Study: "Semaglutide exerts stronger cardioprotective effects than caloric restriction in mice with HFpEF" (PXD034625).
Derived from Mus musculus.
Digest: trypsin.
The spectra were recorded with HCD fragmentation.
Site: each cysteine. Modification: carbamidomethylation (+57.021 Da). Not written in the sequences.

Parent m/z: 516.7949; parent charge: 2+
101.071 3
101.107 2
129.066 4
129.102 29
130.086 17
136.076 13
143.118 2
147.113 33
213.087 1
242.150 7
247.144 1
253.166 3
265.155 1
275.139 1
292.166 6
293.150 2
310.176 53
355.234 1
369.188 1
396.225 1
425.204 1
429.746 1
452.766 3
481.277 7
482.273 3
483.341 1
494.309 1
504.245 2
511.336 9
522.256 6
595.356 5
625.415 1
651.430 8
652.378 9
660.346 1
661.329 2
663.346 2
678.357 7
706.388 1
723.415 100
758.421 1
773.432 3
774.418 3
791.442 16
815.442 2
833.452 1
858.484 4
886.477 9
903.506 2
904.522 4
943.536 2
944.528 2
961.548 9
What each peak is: 147.113 y1 +K, 310.176 y2 +Y, 425.204 y3 +D, 522.256 y4 +P, 678.357 y5 +R, 791.442 y6 +L, 396.225 y6^2, 904.522 y7 +L, 452.766 y7^2, 961.548 y8 +G, 481.277 y8^2, 129.066 b2 +AG, 242.150 b3 +L, 355.234 b4 +L, 511.336 b5 +R, 723.415 b7 +PD, 886.477 b8 +Y, 129.102 y1-H2O, 130.086 y1-NH3, 292.166 y2-H2O, 293.150 y2-NH3, 504.245 y4-H2O, 660.346 y5-H2O, 661.329 y5-NH3, 773.432 y6-H2O, 774.418 y6-NH3, 943.536 y8-H2O, 944.528 y8-NH3, 494.309 b5-NH3, 706.388 b7-NH3, 101.071 a2, 483.341 a5, 858.484 a8, 213.087 internal PD, 369.188 internal RPD, 482.273 internal LRPD, 101.107 immonium K, 136.076 immonium Y
Proposed peptide: AGLLRPDYK
Probability correct: 99%
Formula: C47H77N13O13 | Calculated monoisotopic mass: 1031.5764 Da | Explained intensity: 90% | Backbone bonds with an ion: 8 of 8 | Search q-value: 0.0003 | Neutral mass: 1031.575 Da | Stretches of unproven order: none